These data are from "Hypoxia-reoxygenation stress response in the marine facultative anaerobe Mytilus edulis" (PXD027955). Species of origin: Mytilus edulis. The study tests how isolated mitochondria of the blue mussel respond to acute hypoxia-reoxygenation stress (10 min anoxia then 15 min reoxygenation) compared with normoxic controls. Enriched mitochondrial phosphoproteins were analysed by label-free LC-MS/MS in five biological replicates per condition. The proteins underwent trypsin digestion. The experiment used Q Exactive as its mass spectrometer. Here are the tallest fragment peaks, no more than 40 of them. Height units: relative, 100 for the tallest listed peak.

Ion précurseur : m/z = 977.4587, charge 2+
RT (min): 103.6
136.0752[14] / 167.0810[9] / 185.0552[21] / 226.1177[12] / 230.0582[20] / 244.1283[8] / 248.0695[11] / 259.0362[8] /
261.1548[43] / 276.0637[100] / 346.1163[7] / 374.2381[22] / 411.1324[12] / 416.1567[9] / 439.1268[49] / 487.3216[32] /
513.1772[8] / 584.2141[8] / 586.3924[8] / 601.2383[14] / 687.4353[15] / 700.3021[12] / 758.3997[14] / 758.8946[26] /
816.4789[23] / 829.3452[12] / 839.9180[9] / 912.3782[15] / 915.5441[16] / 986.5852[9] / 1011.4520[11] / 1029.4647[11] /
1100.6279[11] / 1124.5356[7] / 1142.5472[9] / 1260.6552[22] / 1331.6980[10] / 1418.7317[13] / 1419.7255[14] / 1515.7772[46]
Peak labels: Imm-Y = 136.0752; y(2)-NH3 = 244.1283; a(2) = 248.0695; y(2) = 261.1548; b(2) = 276.0637; int(AC(+57.02)N) = 346.1163; y(3) = 374.2381; a(3) = 411.1324; int(PSAC(+57.02)) = 416.1567; b(3) = 439.1268; y(4) = 487.3216; y(5) = 586.3924; int(PSAC(+57.02)NA) = 601.2383; y(6) = 687.4353; y(14)^2 = 758.3997; y(7) = 816.4789; y(15)^2 = 839.9180; y(8) = 915.5441; y(9) = 986.5852; y(10) = 1100.6279; y(11) = 1260.6552; y(12) = 1331.6980; y(13) = 1418.7317; y(13) isotope = 1419.7255; y(14) = 1515.7772
Proposed sequence: C(+57.02)DYPSAC(+57.02)NAVETVLINK
Estimated probability: 99%
Formula: C82H132N22O29S2
Calculated monoisotopic mass: 1952.8972 Da
Explained intensity: 74%
Backbone bonds with an ion: 14 of 16
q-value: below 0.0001
Neutral mass: 1952.903 Da